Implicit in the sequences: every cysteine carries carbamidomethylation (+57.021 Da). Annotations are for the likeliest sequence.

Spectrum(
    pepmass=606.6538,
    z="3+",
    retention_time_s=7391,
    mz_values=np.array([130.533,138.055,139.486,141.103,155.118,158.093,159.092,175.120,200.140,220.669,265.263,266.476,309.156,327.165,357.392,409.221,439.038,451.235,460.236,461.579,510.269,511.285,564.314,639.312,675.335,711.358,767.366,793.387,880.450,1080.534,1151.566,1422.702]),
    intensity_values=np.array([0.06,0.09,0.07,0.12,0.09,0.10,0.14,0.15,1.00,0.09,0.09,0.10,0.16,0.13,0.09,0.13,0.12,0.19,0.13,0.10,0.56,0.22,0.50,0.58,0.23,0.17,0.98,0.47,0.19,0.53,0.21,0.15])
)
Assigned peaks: 175.120 y1 +R; 409.221 y3 +FS; 510.269 y4 +T; 639.312 y5 +E; 767.366 y6 +Q; 880.450 y7 +I; 1080.534 y9 +AE; 1151.566 y10 +A; 1422.702 y13 +GTL; 158.093 y1-17; 200.140 a2; 327.165 internal PAGT; 511.285 internal PAGTLA
Shortlist:
1. NLPAGTLAAEIQETFSR (prob. 99%)
PTMs: none | Formula: C79H128N22O27 | Theoretical neutral mass: 1816.9319 Da | Precursor error: +4.2 ppm | Explained intensity: 62% | Bond coverage: 9 of 16 | Protein: Probable RNA-binding protein 19 (Rbm19, Q8R3C6) | Organism: Mus musculus | Neutral mass: 1816.940 Da | Order not shown by the fragments: N1-A4, G5-L7, A9-E10, F15-S16

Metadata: Origin (species): Mus musculus. Experimental condition: strain: F9; tumor type: teratocarcinoma; extract: membrane-enriched fraction. Protease used: trypsin. Which instrument and fragmentation? Q Exactive and HCD.